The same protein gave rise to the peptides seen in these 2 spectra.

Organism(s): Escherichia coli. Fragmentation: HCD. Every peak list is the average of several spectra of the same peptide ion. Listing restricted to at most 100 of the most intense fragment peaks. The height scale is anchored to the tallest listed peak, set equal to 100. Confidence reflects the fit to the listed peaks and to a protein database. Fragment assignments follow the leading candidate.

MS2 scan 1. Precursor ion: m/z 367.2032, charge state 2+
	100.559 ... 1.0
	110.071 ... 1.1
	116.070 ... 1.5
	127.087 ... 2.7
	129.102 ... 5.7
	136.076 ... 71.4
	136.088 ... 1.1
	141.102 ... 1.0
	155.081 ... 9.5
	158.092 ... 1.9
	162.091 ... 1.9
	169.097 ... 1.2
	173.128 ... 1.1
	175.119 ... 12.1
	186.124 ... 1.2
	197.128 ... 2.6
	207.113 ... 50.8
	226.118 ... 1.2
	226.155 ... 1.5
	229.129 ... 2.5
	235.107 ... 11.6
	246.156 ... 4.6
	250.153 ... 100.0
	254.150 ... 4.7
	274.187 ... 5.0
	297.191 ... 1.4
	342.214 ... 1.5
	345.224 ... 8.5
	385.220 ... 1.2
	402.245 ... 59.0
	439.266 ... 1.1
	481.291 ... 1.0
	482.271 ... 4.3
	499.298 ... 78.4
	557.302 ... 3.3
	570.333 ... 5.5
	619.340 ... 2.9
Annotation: y1 +R 175.119, y2 +A 246.156, y3 +V 345.224, y4 +G 402.245, y5 +P 499.298, y5++ 250.153, y6 +A 570.333, b2 +YA 235.107, y1-NH3 158.092, y2-NH3 229.129, y4-NH3 385.220, y5-NH3 482.271, a2 207.113, int(PG-CO) 127.087, int(AP-CO) 141.102, int(PG) 155.081, int(AP) 169.097, int(APG) 226.118, int(PGV) 254.150, immonium Y 136.076
Top hit: YAPGVAR, secure

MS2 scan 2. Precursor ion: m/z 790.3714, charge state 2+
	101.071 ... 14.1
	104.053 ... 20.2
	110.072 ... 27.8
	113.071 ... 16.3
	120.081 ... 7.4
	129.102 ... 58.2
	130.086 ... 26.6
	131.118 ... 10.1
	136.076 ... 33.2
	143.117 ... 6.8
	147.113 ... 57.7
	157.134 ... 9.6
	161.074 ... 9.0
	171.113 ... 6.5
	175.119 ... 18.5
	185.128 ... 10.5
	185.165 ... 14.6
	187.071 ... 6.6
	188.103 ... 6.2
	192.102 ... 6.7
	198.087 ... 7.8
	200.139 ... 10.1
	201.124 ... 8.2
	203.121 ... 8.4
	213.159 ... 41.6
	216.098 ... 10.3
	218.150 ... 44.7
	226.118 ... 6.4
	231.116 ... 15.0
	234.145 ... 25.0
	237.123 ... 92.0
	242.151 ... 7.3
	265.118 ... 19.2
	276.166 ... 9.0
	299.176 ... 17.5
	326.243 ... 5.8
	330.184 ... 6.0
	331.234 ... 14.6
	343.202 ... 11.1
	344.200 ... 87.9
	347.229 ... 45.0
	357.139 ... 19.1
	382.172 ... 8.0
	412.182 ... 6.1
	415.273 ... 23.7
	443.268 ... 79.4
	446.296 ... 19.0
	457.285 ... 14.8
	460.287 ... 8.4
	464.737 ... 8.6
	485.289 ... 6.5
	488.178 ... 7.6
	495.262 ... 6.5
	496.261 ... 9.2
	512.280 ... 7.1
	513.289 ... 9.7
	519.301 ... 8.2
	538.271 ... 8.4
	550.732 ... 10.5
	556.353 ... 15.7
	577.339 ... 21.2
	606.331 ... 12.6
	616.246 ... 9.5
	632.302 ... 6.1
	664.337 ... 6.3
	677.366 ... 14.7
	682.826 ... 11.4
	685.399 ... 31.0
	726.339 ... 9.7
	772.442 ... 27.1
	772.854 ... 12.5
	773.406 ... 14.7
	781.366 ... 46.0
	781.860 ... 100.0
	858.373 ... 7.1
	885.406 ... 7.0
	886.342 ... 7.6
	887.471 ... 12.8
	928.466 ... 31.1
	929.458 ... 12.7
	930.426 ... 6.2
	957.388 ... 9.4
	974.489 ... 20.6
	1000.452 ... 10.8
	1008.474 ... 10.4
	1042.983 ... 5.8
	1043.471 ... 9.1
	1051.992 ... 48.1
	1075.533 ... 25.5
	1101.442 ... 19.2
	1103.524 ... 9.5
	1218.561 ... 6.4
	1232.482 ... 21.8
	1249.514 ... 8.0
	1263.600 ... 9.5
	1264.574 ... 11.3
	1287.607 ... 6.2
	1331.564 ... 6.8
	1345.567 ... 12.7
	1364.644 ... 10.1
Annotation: y1 +K 147.113, y2 +A 218.150, y3 +L 331.234, y5 +GM 519.301, y6 +S 606.331, y7 +A 677.366, y9 +HN 928.466, y9++ 464.737, y10 +F 1075.533, y10++ 538.271, y12 +GM 1263.600, y12++ 632.302, y13 +T 1364.644, y13++ 682.826, y14++ +S 726.339, b2 +QS 216.098, b12 1249.514, y1-H2O 129.102, y1-NH3 130.086, y2-H2O 200.139, y2-NH3 201.124, y7-H2O++ 330.184, b2-H2O 198.087, b4-NH3 357.139, b5-NH3 488.178, b9-NH3 957.388, b11-NH3 1101.442, b11-H2O++ 550.732, b12-NH3 1232.482, b12-H2O++ 616.246, b13-NH3 1345.567, a1 101.071, a2 188.103, parent-H2O++ 781.366, parent-NH3++ 781.860, immonium M 104.053, immonium H 110.072, immonium F 120.081, y9 isotope 929.458
Top hit: QSTGMFHNASGMLAK, secure

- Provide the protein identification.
  Trimethylamine-N-oxide reductase 1 (torA, P33225).

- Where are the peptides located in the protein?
  QSTGMFHNASGMLAK (161-175), YAPGVAR (760-766).

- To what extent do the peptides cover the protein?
  3% of the sequence (22 out of 848 residues).